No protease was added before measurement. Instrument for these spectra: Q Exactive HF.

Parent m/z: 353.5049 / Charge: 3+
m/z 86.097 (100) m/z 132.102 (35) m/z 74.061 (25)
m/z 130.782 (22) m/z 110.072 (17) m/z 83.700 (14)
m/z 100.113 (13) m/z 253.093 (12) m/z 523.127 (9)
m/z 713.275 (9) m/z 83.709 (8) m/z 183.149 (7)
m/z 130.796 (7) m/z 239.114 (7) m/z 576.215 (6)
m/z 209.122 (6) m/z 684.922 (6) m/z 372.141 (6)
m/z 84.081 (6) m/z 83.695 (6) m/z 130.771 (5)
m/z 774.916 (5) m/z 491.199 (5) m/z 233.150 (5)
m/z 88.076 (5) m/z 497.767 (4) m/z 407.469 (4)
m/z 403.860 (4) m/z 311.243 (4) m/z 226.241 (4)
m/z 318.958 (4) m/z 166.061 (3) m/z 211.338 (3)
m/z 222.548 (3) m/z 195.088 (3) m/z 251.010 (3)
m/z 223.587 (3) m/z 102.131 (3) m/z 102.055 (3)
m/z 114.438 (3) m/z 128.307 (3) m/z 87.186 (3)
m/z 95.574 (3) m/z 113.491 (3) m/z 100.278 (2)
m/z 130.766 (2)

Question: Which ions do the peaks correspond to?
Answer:
- immonium T, 74.061
- immonium L/I, 86.097
- immonium E, 102.055
- immonium H, 110.072
- y1, 132.102
- GH internal, 195.088
- y2, 233.150
- b2, 253.093
- b3-H2O, 372.141
- b5, 576.215
- b6, 713.275

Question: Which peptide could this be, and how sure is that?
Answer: DHHEGHLTL [high]

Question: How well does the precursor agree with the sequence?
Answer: That is an error of -1.2 ppm, since the calculated m/z is 353.5053.

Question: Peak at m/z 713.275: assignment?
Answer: At m/z 713.275: b6, corresponding to the first 6 residues (DHHEGH), charge 1+.